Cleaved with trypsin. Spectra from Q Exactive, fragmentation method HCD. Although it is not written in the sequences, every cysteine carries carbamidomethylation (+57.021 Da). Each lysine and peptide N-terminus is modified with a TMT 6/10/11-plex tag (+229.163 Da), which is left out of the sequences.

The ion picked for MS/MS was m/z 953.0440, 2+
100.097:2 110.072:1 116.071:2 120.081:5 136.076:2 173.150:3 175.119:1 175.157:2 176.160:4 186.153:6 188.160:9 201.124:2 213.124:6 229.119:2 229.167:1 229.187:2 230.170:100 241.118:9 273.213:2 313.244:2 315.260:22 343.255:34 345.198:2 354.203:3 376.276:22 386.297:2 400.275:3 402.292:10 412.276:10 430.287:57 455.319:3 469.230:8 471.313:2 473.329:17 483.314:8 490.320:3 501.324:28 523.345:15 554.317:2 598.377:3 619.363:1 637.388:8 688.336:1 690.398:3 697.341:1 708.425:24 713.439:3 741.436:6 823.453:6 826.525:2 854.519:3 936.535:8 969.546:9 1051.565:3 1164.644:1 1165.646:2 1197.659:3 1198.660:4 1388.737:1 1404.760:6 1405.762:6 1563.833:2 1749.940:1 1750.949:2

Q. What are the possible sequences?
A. LSAPE(+14.02)LDIDANFK (fairly confident, 90%)

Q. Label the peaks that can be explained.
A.
m/z 376.276: y1
m/z 523.345: y2
m/z 637.388: y3
m/z 708.425: y4
m/z 823.453: y5
m/z 936.535: y6
m/z 1051.565: y7
m/z 1164.644: y8
m/z 1404.760: y10
m/z 343.255: b1
m/z 430.287: b2
m/z 501.324: b3
m/z 598.377: b4
m/z 741.436: b5
m/z 854.519: b6
m/z 969.546: b7
m/z 1197.659: b9
m/z 412.276: b2-H2O
m/z 483.314: b3-H2O
m/z 315.260: a1
m/z 402.292: a2
m/z 473.329: a3
m/z 713.439: a5
m/z 826.525: a6
m/z 201.124: int LD-CO
m/z 213.124: int PE(+14.02)-CO
m/z 229.119: int LD
m/z 241.118: int PE(+14.02)
m/z 354.203: int PE(+14.02)L
m/z 469.230: int PE(+14.02)LD
m/z 697.341: int PE(+14.02)LDID
m/z 120.081: imm F
m/z 230.170: whole tag
m/z 1165.646: y8 13C
m/z 1198.660: b9 13C
m/z 1405.762: y10 13C

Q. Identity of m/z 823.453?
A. The peak at m/z 823.453 is y5: the last 5 residues (DANFK), charge 1+.

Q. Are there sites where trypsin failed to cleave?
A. None were missed.

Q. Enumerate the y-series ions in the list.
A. y1, y2, y3, y4, y5, y6, y7, y8 and y10.

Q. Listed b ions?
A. b1, b2, b3, b4, b5, b6, b7 and b9.